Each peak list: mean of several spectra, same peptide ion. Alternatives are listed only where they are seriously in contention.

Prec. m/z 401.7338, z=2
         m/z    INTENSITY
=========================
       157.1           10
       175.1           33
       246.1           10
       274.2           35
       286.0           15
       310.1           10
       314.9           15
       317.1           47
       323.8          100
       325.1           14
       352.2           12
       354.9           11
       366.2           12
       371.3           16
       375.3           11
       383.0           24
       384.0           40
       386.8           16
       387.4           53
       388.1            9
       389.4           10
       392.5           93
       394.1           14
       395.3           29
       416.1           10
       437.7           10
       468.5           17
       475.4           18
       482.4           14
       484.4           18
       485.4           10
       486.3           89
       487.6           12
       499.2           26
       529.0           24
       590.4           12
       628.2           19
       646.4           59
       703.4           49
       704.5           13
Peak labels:
y_1	175.1
y_2	274.2
y_3	387.4
y_4	486.3
y_5	646.4
y_5++	323.8
y_6	703.4
y_6++	352.2
b_2	157.1
b_3	317.1
b_4	416.1
p-H2O++	392.5
y_6 isotope	704.5
ID: VGC(cam)VLVR
Probability: 99%
Modified residues: carbamidomethylation on C3
Elemental formula: C34H63N11O9S
Theoretical neutral mass: 801.4531 Da
Share of listed intensity explained: 58%
From protein: Deoxycytidylate deaminase (SPBC2G2.13c, O43012)
Location: 196-202
Taxon: Schizosaccharomyces pombe

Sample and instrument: The sample was obtained from Schizosaccharomyces pombe. These are CID spectra. MS2 resolution: low (0.5 m/z tolerance).